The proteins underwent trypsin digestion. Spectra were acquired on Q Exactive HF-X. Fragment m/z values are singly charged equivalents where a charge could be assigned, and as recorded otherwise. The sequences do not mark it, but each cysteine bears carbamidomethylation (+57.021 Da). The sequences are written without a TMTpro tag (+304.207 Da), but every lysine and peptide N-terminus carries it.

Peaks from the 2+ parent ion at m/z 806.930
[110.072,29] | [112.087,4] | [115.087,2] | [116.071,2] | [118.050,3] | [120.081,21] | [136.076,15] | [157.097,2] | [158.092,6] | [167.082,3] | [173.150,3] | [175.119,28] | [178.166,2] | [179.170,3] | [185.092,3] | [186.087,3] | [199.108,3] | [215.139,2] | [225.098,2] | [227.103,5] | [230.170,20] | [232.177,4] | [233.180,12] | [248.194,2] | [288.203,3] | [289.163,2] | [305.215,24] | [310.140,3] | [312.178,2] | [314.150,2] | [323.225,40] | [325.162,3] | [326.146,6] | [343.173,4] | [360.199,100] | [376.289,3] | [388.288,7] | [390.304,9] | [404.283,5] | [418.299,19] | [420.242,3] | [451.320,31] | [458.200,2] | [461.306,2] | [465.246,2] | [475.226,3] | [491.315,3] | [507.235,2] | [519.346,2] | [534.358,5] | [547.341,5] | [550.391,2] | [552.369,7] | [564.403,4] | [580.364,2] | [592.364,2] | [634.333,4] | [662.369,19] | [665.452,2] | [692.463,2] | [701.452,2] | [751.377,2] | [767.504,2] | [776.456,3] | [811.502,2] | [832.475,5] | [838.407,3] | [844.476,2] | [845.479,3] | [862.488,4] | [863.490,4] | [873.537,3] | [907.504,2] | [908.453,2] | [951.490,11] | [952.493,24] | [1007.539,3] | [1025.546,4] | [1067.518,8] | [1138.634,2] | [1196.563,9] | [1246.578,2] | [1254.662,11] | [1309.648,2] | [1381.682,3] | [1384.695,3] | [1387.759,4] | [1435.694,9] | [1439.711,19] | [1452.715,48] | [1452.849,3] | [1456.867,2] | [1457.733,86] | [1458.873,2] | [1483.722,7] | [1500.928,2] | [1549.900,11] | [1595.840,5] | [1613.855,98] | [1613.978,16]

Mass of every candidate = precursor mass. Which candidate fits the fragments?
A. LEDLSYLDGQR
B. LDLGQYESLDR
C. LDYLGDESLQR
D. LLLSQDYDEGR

LEDLSYLDGQR, listed as A. Matched b and y ions stand at 12 for A, 2 for B, 2 for C and 2 for D.

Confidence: 99%
Peak annotations: 112.087 is Imm-R-NH3; 136.076 is Imm-Y; 158.092 is y1-NH3+; 175.119 is y1+; 305.215 is whole tag; 343.173 is y3-NH3+; 360.199 is y3+; 390.304 is a1+; 418.299 is b1+; 458.200 is y4-NH3+; 475.226 is y4+; 519.346 is a2+; 547.341 is b2+; 662.369 is b3+; 751.377 is y6+; 838.407 is y7+; 844.476 is b5-H2O+; 862.488 is b5+; 863.490 is b5+ isotope; 951.490 is y8+; 1007.539 is b6-H2O+; 1025.546 is b6+; 1138.634 is b7+